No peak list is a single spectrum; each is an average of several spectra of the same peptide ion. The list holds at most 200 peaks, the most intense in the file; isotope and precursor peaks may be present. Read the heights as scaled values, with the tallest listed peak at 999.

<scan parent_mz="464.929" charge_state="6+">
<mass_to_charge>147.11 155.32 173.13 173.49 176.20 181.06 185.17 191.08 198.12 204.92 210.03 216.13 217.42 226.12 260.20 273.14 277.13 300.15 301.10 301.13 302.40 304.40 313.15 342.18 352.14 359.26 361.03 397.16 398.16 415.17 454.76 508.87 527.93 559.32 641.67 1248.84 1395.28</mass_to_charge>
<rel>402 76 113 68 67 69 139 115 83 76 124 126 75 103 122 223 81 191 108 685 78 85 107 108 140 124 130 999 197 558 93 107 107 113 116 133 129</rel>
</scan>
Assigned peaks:
m/z 397.16: b3-H2O+
m/z 301.13: b2+
m/z 415.17: b3+
m/z 147.11: y1+
m/z 273.14: a2+
m/z 398.16: b3-H2O+ isotope
m/z 216.13: int. SK
m/z 359.26: y3+
m/z 260.20: y2+
m/z 342.18: int. NQV
m/z 198.12: int. SK-H2O
Best match: HYNPSLKDRLTISKDTSKNQVVLK (confidence 60%)

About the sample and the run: Method used for fragmentation: HCD.